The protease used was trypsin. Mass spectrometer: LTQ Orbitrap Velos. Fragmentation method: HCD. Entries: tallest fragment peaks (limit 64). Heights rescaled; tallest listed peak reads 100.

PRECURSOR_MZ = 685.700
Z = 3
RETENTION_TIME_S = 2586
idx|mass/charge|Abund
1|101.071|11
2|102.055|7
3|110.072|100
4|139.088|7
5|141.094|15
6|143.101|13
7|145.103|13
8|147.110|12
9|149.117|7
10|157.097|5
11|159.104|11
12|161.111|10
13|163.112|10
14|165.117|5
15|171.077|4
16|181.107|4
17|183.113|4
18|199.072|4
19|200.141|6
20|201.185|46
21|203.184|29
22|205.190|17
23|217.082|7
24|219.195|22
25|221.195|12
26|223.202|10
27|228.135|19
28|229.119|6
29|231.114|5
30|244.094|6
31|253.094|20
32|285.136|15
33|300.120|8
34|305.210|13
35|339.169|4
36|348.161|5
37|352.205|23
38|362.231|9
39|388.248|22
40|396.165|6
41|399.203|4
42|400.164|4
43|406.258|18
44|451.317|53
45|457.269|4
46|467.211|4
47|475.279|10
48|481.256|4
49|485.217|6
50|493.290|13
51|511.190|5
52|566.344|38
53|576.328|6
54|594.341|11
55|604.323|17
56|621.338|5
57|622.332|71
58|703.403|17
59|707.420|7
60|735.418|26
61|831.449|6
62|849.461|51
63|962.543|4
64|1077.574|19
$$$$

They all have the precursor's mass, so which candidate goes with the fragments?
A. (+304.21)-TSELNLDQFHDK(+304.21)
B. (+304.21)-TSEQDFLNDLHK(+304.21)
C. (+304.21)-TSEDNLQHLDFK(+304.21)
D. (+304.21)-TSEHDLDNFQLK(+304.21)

Best fit: A
Matches among the b and y ions: 11 for A, 4 for B, 4 for C and 4 for D.

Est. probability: 99%
Peak annotations:
- 101.071: imm(Q)
- 102.055: imm(E)
- 110.072: imm(H)
- 199.072: internal SE-H2O
- 200.141: internal LN-CO
- 217.082: internal SE
- 228.135: internal LN
- 229.119: internal LD
- 244.094: internal DQ
- 253.094: internal HD
- 285.136: internal FH
- 305.210: tag ion
- 352.205: y3 2+
- 400.164: internal FHD
- 406.258: b1
- 451.317: y1
- 475.279: b2-H2O
- 481.256: y5-NH3 2+
- 493.290: b2
- 566.344: y2
- 594.341: a3
- 604.323: b3-H2O
- 622.332: b3
- 703.403: y3
- 707.420: a4
- 735.418: b4
- 831.449: b5-H2O
- 849.461: b5
- 962.543: b6
- 1077.574: b7